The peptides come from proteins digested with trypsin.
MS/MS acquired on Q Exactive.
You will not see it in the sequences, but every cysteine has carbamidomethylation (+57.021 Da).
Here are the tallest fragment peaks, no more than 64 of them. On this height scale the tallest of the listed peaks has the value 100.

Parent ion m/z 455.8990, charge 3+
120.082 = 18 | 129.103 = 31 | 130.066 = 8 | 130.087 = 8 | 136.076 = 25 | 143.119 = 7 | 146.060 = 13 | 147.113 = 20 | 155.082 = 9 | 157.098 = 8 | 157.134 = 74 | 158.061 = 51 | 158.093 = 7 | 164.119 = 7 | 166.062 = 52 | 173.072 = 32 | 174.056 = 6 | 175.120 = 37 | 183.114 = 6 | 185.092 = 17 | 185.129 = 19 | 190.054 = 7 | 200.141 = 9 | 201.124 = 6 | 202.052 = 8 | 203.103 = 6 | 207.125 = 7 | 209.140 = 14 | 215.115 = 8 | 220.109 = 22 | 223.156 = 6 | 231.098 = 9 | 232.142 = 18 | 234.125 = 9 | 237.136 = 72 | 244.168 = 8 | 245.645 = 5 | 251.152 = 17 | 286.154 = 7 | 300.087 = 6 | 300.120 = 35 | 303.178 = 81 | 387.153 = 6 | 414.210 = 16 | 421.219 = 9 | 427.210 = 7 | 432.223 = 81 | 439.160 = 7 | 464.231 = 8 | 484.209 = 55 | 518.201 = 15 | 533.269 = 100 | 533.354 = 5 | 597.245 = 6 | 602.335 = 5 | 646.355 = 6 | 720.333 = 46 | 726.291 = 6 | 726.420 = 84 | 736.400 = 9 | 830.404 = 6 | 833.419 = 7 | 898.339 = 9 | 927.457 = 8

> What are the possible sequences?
{"VHPSPSDLTEAGR": 0.99}

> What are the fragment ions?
{"int PS-CO": 157.10, "y1-NH3": 158.09, "y1": 175.12, "int PS": 185.09, "int TE-CO": 203.10, "a2": 209.14, "y2-NH3": 215.12, "int TE": 231.10, "y2": 232.14, "b2": 237.14, "y3-NH3": 286.15, "int PSD": 300.12, "y3": 303.18, "int SPSD": 387.15, "y4-H2O": 414.21, "b4": 421.22, "y4": 432.22, "y9-H2O 2+": 464.23, "int PSPSD": 484.21, "y5": 533.27, "y6": 646.36, "b7": 720.33, "y8-H2O": 830.40, "b8": 833.42, "y9-H2O": 927.46}